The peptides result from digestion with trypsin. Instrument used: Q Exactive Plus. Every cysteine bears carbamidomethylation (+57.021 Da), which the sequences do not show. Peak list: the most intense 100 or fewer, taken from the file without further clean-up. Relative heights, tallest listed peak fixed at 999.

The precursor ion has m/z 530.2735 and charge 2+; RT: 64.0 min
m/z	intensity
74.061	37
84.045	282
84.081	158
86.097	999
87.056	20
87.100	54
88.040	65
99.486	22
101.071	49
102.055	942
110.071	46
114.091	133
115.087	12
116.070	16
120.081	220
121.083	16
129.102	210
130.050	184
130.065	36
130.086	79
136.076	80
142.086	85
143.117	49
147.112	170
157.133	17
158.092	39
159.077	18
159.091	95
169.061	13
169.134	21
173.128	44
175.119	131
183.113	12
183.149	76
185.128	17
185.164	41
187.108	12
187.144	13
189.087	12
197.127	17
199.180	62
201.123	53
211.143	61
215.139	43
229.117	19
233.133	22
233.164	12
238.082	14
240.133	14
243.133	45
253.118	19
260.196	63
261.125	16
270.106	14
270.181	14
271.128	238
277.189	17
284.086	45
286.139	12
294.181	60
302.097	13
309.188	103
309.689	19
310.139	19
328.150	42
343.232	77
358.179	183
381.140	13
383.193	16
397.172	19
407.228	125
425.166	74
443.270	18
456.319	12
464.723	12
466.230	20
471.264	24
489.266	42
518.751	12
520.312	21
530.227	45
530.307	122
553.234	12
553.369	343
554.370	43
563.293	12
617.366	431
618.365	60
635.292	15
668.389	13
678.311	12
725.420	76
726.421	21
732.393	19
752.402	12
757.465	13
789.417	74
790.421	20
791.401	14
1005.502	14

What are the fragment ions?
147.112 -> y1 +K; 260.196 -> y2 +I; 407.228 -> y3 +M[+15.9949]; 520.312 -> y4 +L; 617.366 -> y5 +P; 309.188 -> y5 2+; 732.393 -> y6 +D; 789.417 -> y7 +G; 142.086 -> b1 +[+27.9949]-L; 271.128 -> b2 +E; 328.150 -> b3 +G; 129.102 -> y1-H2O; 130.086 -> y1-NH3; 343.232 -> y3-CH4SO; 456.319 -> y4-CH4SO; 553.369 -> y5-CH4SO; 277.189 -> y5-CH4SO 2+; 725.420 -> y7-CH4SO; 253.118 -> b2-H2O; 310.139 -> b3-H2O; 425.166 -> b4-H2O; 114.091 -> a1; 243.133 -> a2; 270.106 -> int(GDP); 284.086 -> int(EGD-H2O); 302.097 -> int(EGD); 358.179 -> int(PLM[+15.9949]); 383.193 -> int(GDPL); 471.264 -> int(PLM[+15.9949]I); 84.045 -> immonium E-H2O; 84.081 -> immonium K-NH3; 86.097 -> immonium L/I; 88.040 -> immonium D; 102.055 -> immonium E; 87.100 -> immonium L/I isotope; 309.689 -> y5 2+ isotope; 554.370 -> y5-CH4SO isotope; 618.365 -> y5 isotope; 726.421 -> y7-CH4SO isotope; 790.421 -> y7 isotope

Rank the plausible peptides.
* [+27.9949]-LEGDPLM[+15.9949]IK | highly likely, 85%
* something unlisted | less likely, 15%

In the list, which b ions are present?
b1, b2 and b3.

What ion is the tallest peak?
Ion immonium L/I is the peak at m/z 86.097: the immonium ion of leucine or isoleucine.